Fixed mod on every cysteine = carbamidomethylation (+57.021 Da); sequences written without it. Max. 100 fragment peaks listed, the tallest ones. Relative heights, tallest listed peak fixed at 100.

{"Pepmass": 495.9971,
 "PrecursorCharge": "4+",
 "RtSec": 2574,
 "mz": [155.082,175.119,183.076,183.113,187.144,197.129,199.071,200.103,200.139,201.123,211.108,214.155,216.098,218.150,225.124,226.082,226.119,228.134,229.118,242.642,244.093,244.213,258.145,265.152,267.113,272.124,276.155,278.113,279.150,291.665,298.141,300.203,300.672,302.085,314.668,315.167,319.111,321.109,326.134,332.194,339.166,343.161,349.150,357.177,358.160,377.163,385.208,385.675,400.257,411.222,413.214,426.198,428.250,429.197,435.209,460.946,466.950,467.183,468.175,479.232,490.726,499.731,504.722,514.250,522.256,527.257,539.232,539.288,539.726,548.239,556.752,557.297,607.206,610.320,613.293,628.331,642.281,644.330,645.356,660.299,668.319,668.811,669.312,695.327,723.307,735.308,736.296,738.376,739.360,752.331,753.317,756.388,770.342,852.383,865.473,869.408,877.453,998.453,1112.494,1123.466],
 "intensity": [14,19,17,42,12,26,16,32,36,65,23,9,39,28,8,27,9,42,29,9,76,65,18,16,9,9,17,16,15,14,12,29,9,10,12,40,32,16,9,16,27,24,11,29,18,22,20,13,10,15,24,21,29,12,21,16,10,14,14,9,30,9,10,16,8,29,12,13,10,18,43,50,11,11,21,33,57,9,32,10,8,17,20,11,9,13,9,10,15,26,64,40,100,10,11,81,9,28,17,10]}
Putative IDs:
  AKDLEAQLNEVQDNHEK, probability 0.99
Precursor error: +2.2 ppm
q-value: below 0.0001
Neutral mass: 1979.959 Da
Residues the ladder does not order: A1-K2, E16-K17
Annotation:
m/z 183.11: b(2)-NH3
m/z 200.10: int. AQ
m/z 200.14: b(2)
m/z 201.12: int. DL-CO
m/z 216.10: int. NE-CO
m/z 226.08: int. NE-H2O
m/z 228.13: int. LN
m/z 229.12: int. DL
m/z 244.09: int. NE
m/z 258.15: y(2)-H2O
m/z 276.16: y(2)
m/z 279.15: b(5)(2+)
m/z 298.14: b(3)-NH3
m/z 314.67: b(6)(2+)
m/z 315.17: b(3)
m/z 339.17: int. LNE-H2O
m/z 343.16: int. NEV
m/z 357.18: int. LNE
m/z 358.16: int. DLE
m/z 377.16: y(6)-NH3(2+)
m/z 385.68: y(6)(2+)
m/z 400.26: a(4)
m/z 411.22: b(4)-NH3
m/z 413.21: y(3)
m/z 428.25: b(4)
m/z 429.20: int. DLEA
m/z 435.21: y(7)(2+)
m/z 490.73: y(8)-H2O(2+)
m/z 499.73: y(8)(2+)
m/z 527.26: y(4)
m/z 548.24: y(9)-NH3(2+)
m/z 556.75: y(9)(2+)
m/z 557.30: b(5)
m/z 610.32: b(6)-H2O
m/z 613.29: y(10)(2+)
m/z 628.33: b(6)
m/z 642.28: y(5)
m/z 668.32: y(11)-H2O(2+)
m/z 668.81: y(11)-NH3(2+)
m/z 669.31: y(11)-NH3(2+) isotope
m/z 738.38: b(7)-H2O
m/z 739.36: b(7)-NH3
m/z 752.33: y(6)-H2O
m/z 753.32: y(6)-NH3
m/z 756.39: b(7)
m/z 770.34: y(6)
m/z 852.38: y(7)-NH3
m/z 869.41: y(7)
m/z 998.45: y(8)
m/z 1112.49: y(9)

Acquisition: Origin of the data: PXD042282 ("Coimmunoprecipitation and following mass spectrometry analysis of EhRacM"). The origin of the sample is Entamoeba histolytica HM-1:IMSS. The study asks which proteins bind the Rho small GTPase EhRacM, a negative regulator of macropinocytosis in Entamoeba histolytica. HA-tagged EhRacM and an empty HA vector (mock) were expressed in trophozoites, crosslinked, and immunoprecipitated with anti-HA. Three independent co-IP pairs were analysed by shotgun proteomics. Proteins were proteolysed with trypsin. The experiment used Orbitrap Fusion Lumos as its mass spectrometer.